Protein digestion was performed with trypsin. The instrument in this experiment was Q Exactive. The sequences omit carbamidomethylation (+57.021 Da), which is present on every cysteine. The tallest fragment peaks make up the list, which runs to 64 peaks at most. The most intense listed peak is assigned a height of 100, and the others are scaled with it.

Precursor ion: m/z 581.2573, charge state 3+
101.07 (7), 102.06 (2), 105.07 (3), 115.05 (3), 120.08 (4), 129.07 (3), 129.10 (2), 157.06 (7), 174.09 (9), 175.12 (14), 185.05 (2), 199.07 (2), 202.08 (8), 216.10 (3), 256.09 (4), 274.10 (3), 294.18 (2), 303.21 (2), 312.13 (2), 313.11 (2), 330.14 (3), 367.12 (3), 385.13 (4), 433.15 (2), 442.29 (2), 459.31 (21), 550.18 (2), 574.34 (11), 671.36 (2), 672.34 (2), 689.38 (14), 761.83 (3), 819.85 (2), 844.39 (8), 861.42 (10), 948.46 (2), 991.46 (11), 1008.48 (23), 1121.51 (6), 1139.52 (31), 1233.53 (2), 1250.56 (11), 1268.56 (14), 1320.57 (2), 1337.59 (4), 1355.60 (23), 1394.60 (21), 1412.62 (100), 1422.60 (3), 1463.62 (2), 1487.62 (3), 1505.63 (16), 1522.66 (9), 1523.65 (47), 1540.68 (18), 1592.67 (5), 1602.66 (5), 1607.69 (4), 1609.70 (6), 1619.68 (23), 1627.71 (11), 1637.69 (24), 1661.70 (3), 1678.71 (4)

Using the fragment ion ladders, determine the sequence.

The neutral mass calculated from the precursor m/z 581.2573 and charge 3+ is 1740.750 Da.

Reading from the C-terminal end, the y series starts at water plus a proton (19.018):
y1 175.12: +156.10 = R
y3 459.31: +284.19 = a gap consistent with K + R
y4 574.34: +115.03 = D
y 861.42: +287.08 = an unresolved gap
y 1008.48: +147.06 = F
y 1139.52: +131.04 = M
y 1268.56: +129.04 = E
y 1355.60: +87.04 = S
y 1412.62: +57.02 = G
y 1540.68: +128.06 = Q
y 1627.71: +87.03 = S
Interval from the last y ion to the full peptide (MH+): 114.05 = N

b ions, from the N-terminus, starting at a proton (1.007):
b2 202.08: +201.07 = a gap consistent with N + S
b3 330.14: +128.06 = Q

Result: NSQGSEMF<gap 287.08>D<gap 284.19>R, incomplete where a mass is shown.

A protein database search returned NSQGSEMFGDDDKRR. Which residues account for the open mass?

287.08 Da is GDD, whose residues add up to 287.075.
284.19 Da is KR, whose residues add up to 284.196.
Peptide mass: 1740.749 Da (calculated).

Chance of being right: 99%
Peak labels: 101.07 [imm(Q)], 120.08 [imm(F)], 174.09 [a(2)], 175.12 [y(1)], 185.05 [b(2)-NH3], 202.08 [b(2)], 216.10 [int(SQ)], 256.09 [int(GSE-H2O)], 274.10 [int(GSE)], 312.13 [b(3)-H2O], 313.11 [b(3)-NH3], 330.14 [b(3)], 442.29 [y(3)-NH3], 459.31 [y(3)], 574.34 [y(4)], 671.36 [y(5)-H2O], 672.34 [y(5)-NH3], 761.83 [y(13)-H2O(2+)], 844.39 [y(7)-NH3], 861.42 [y(7)], 991.46 [y(8)-NH3], 1008.48 [y(8)], 1121.51 [y(9)-H2O], 1139.52 [y(9)], 1250.56 [y(10)-H2O], 1268.56 [y(10)], 1337.59 [y(11)-H2O], 1355.60 [y(11)], 1394.60 [y(12)-H2O], 1412.62 [y(12)], 1522.66 [y(13)-H2O], 1523.65 [y(13)-NH3], 1540.68 [y(13)], 1609.70 [y(14)-H2O], 1627.71 [y(14)]